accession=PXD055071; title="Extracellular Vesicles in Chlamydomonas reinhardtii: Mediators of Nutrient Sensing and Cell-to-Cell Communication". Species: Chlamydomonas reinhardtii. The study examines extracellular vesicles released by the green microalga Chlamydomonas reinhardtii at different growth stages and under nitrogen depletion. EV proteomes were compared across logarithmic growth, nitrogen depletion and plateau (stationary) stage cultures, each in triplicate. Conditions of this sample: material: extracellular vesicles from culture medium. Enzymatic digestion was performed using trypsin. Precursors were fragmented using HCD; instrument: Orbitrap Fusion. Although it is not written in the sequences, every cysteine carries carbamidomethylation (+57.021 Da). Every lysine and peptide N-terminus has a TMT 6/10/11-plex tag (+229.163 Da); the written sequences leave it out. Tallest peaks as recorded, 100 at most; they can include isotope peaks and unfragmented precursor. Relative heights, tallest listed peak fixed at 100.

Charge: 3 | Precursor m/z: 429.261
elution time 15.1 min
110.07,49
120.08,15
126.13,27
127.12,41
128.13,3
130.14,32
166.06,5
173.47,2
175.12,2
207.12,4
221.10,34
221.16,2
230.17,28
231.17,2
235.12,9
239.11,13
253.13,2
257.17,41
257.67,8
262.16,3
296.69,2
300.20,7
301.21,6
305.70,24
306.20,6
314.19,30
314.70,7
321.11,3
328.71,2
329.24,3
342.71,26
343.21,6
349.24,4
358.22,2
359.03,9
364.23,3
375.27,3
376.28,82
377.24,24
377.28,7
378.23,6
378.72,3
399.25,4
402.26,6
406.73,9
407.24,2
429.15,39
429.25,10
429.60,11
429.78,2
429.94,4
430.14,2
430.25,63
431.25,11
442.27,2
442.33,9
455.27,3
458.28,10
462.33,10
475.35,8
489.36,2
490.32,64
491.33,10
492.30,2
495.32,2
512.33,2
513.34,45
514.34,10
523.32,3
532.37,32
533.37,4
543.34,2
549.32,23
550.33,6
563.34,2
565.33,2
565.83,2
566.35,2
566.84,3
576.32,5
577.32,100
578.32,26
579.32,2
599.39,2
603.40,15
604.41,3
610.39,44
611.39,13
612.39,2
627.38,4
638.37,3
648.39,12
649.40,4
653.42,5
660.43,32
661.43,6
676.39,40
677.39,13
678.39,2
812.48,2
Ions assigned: y1 +K (376.28); y2 +H (513.34); y2^2 (257.17); y3 +P (610.39); y3^2 (305.70); b1 +A (301.21); b3 +EF (577.32); b4 +V (676.39); y2-H2O (495.32); a2 (402.26); a3 (549.32); a4 (648.39); int(PH-CO) (207.12); int(PH) (235.12); imm(H) (110.07); imm(F) (120.08); intact tag (230.17); reporter ion (126.13); reporter ion (127.12); reporter ion (128.13); reporter ion (130.14); intact tag iso1 (231.17); y2^2 iso1 (257.67); y3^2 iso1 (306.20); y1 iso1 (377.28); y2 iso1 (514.34); a3 iso1 (550.33); b3 iso1 (578.32); b3 iso2 (579.32); y3 iso1 (611.39); y3 iso2 (612.39); a4 iso1 (649.40); b4 iso1 (677.39); b4 iso2 (678.39)
Ranking:
#1 AEFVPHK - fair, 75%
Precursor neutral mass: 1284.761 Da